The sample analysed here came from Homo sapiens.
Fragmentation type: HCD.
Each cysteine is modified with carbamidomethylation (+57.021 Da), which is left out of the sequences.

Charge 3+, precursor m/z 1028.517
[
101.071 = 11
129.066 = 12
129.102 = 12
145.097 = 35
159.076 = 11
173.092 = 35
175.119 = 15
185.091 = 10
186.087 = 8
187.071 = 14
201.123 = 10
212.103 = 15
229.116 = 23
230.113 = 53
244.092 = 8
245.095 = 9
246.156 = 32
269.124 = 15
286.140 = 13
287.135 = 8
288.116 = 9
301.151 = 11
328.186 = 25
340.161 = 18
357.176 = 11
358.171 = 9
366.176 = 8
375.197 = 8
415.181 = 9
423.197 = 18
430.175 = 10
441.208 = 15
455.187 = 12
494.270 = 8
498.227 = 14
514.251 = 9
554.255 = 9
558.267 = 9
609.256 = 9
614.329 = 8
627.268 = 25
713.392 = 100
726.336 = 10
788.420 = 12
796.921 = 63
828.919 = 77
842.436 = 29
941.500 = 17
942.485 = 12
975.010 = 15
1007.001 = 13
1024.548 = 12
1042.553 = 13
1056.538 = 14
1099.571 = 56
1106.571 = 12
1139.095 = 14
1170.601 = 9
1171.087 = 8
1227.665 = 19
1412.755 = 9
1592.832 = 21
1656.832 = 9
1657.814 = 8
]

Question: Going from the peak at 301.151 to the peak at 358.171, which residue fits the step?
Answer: The two peaks differ by 57.020; this matches glycine (G), residue mass 57.021.

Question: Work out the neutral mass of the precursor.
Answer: Computed: 3082.529 Da. Method: (m/z − 1.00728) × 3.

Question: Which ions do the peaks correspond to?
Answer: 175.119: y1 +R | 246.156: y2 +A | 375.197: y3 +E | 713.392: y6 +PQL | 842.436: y7 +E | 941.500: y8 +V | 1042.553: y9 +T | 1099.571: y10 +G | 1227.665: y11 +K | 1412.755: y13 +GQ | 1656.832: y15 +PM(ox) | 828.919: y15++ | 1007.001: y18++ +IQD | 1056.538: y19++ +V | 1170.601: y21++ +EV | 173.092: b2 +TA | 230.113: b3 +G | 301.151: b4 +A | 358.171: b5 +G | 1024.548: y9-H2O | 1592.832: y15-CH4SO | 796.921: y15-CH4SO++ | 975.010: y18-CH4SO++ | 212.103: b3-H2O | 340.161: b5-H2O | 441.208: b6-H2O | 498.227: b7-H2O | 627.268: b8-H2O | 726.336: b9-H2O | 145.097: a2 | 129.066: AG internal | 159.076: GT internal | 186.087: GQ internal | 187.071: GE internal | 201.123: TV internal | 229.116: EV internal | 244.092: QD internal | 245.095: PM(ox) internal | 286.140: GEV internal | 287.135: GAGT internal | 288.116: TGE internal | 328.186: VEV internal | 357.176: IQD internal | 415.181: GEVE internal | 430.175: PM(ox)GQ internal | 558.267: PM(ox)GQK internal | 101.071: imm(Q)

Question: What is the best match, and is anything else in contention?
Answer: TAGAGTGEVEVVIQDPM(ox)GQKGTVEPQLEAR
ID confidence: near certain